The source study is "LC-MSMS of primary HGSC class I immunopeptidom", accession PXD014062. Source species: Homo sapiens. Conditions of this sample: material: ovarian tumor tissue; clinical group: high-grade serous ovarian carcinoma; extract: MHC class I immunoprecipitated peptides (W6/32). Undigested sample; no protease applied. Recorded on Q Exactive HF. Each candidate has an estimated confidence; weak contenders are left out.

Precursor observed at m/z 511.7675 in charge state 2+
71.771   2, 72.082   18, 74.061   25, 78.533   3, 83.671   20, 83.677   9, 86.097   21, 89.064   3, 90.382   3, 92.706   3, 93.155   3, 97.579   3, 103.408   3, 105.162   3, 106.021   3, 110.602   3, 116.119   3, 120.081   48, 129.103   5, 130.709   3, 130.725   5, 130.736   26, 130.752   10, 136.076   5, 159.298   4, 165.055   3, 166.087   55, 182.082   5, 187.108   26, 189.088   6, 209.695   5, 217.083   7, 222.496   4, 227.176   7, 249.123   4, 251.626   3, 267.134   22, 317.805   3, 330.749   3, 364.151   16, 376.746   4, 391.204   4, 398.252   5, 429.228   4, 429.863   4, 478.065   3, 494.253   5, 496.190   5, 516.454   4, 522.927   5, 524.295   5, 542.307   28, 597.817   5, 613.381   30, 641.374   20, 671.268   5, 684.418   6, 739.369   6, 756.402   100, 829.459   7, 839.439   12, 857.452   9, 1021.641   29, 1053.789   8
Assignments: 166.087: y1 +F, 267.134: y2 +T, 398.252: b3 +RQI, 542.307: b5 +GS, 641.374: b6 +V, 756.402: b7 +D, 857.452: b8 +T, 429.228: b8++, 249.123: y2-H2O, 364.151: y3-H2O, 524.295: b5-H2O, 739.369: b7-NH3, 839.439: b8-H2O, 613.381: a6, 829.459: a8, 187.108: int. SV, 189.088: int. DT-CO, 217.083: int. DT, 72.082: immonium V, 74.061: immonium T, 86.097: immonium L/I, 120.081: immonium F
Best match: RQIGSVDTF
Confidence: 99%
Mods: none | Formula: C44H71N13O15 | Calculated monoisotopic mass: 1021.5193 Da | Precursor error: +1.2 ppm | Intensity explained: 67% | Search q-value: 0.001 | Protein: Sialidase-1 (NEU1, Q99519) | Position in protein: 69-77 | Species: Homo sapiens | Precursor neutral mass: 1021.520 Da | Order not fixed by the main ion series: R1-I3, G4-S5